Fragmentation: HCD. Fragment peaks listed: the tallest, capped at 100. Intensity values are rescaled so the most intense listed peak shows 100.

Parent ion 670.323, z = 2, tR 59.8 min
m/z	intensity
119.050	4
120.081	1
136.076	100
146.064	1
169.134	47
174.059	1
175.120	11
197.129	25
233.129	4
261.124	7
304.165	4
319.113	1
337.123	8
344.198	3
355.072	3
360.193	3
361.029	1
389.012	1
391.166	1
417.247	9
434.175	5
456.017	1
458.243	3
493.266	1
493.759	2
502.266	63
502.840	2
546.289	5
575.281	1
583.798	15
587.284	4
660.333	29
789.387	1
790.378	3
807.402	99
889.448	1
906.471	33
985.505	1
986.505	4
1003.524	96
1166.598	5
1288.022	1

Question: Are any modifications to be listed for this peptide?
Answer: Yes. The peptide carries the following: acetylation on the N-terminus.

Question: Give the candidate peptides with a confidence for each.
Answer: [Acetyl]-MYPVFNELER
Reliability: 0.99

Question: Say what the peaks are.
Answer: 175.120 y1, 304.165 y2, 417.247 y3, 546.289 y4, 660.333 y5, 807.402 y6, 906.471 y7, 1003.524 y8, 502.266 y8++, 1166.598 y9, 583.798 y9++, 174.059 b1, 337.123 b2, 434.175 b3, 789.387 y6-H2O, 790.378 y6-NH3, 889.448 y7-NH3, 985.505 y8-H2O, 986.505 y8-NH3, 575.281 y9-NH3++, 319.113 b2-H2O, 146.064 a1, 169.134 int(PV-CO), 197.129 int(PV), 233.129 int(YP-CO), 261.124 int(YP), 344.198 int(PVF), 360.193 int(YPV), 458.243 int(PVFN), 587.284 int(PVFNE), 120.081 imm(F), 136.076 imm(Y)

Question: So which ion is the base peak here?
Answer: Identity of m/z 136.076: imm(Y) - the immonium ion of tyrosine.

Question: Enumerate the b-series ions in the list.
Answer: b1, b2 and b3.

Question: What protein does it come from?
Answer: Programmed cell death protein 10 (PDCD10, Q9BUL8), residues 26 to 35.